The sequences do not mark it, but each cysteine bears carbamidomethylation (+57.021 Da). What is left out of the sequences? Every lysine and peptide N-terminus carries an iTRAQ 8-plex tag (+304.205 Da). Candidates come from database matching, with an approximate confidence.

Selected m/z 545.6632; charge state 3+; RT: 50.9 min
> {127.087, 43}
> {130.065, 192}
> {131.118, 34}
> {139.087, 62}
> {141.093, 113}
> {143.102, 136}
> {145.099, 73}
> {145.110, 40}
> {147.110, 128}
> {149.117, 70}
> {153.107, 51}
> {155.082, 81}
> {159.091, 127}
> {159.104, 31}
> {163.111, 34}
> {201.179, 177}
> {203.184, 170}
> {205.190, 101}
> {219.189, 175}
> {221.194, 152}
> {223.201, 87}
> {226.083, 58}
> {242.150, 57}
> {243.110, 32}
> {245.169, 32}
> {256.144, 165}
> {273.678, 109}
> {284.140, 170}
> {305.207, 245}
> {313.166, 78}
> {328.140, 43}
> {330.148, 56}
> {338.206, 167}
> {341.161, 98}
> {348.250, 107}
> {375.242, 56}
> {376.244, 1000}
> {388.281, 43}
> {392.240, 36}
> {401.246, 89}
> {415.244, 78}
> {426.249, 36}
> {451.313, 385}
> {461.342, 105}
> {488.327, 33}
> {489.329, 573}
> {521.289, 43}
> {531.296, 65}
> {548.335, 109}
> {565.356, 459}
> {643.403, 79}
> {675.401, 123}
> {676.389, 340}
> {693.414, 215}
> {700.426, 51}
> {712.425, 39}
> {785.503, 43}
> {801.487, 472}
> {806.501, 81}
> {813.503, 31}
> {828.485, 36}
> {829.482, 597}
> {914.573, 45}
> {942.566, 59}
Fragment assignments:
127.087  int. GP-CO
155.082  int. GP
159.091  imm. W
242.150  int. IQ
341.161  int. GPW
348.250  a1
376.244  b1
451.313  y1
461.342  a2
489.329  b2
548.335  y2-NH3
565.356  y2
643.403  b4
675.401  y3-H2O
676.389  y3-NH3
693.414  y3
801.487  a5
806.501  y4
829.482  b5
914.573  a6
942.566  b6
Match: AIGPWIQNK (99%)
Modified residues: only the fixed ones
Elemental formula: C62[13C]14H123N19[15N]2O18
Calculated mass: 1633.9765 Da
Backbone bonds with an ion: 7 of 8
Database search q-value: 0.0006
From protein: Actinin alpha 2 (ACTN2, A0A8D1QD64)
Location: 648-656
Specificity: one end was not made by the enzyme
Stretches of unproven order: G3-P4

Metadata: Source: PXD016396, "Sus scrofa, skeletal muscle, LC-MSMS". Species of origin: Sus scrofa domesticus. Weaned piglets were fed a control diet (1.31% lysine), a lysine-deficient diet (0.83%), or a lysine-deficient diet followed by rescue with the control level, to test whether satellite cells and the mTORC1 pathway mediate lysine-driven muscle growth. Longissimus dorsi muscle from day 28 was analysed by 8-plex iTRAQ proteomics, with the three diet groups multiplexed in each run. The sample: run type: fraction series; strain: Duroc x Landrace x Large White crossbred; material: longissimus dorsi skeletal muscle; multiplexed diets: control (1.31% lysine), lysine deficiency (0.83% lysine), lysine rescue, pooled reference; fraction: 8. The protease used was trypsin. Fragmentation: HCD; instrument: Orbitrap Fusion.